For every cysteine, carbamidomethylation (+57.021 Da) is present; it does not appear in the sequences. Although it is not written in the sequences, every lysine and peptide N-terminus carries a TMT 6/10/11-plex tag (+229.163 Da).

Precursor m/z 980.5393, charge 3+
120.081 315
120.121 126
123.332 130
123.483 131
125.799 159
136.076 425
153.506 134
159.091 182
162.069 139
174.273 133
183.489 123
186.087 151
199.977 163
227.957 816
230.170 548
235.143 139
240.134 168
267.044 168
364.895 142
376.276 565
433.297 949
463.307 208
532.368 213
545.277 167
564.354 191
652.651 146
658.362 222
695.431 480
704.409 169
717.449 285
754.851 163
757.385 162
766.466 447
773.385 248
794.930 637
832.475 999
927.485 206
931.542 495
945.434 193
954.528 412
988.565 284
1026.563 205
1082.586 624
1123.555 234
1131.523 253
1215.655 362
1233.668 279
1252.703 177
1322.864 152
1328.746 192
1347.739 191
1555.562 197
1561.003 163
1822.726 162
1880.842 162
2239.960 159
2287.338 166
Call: LNFIDVGTGSLGQGVAVGAGMAYVGK (confidence 99%)
Calculated monoisotopic mass: 2938.5992 Da | Error: -1.1 ppm | Explained intensity: 52% | Bonds covered: 13 of 25 | Protein match: transketolase (Tkt, Q9VHN7) | Residues: 114-139 | Protein's organism: Drosophila melanogaster | Precursor neutral mass: 2938.596 Da | Order not fixed by the main ion series: L1-I4, T8-S10, L11-V15, A16-V17, G18-A19, G20-M21
Fragment ions: 120.081 (imm. F), 136.076 (imm. Y), 186.087 (internal GQ), 230.170 (intact tag), 376.276 (y1), 433.297 (y2), 532.368 (y3), 695.431 (y4), 717.449 (b4), 766.466 (y5), 832.475 (b5), 931.542 (b6), 954.528 (y7), 988.565 (b7), 1082.586 (y9), 1215.655 (b10-H2O), 1233.668 (b10), 1252.703 (y11), 1328.746 (b11-H2O)

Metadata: The sample is from Drosophila melanogaster. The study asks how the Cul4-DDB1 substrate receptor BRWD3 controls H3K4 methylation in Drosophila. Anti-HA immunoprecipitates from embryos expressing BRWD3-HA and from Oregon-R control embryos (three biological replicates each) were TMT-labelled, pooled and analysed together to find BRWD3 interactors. Experimental condition: material: embryos; time: 18-24 h after egg laying; extract: anti-HA immunoprecipitation; mixed conditions: BRWD3-HA IP and Oregon-R control IP, 3 replicates each. The enzyme used for digestion was trypsin. MS instrument: Orbitrap Fusion | fragmentation: HCD.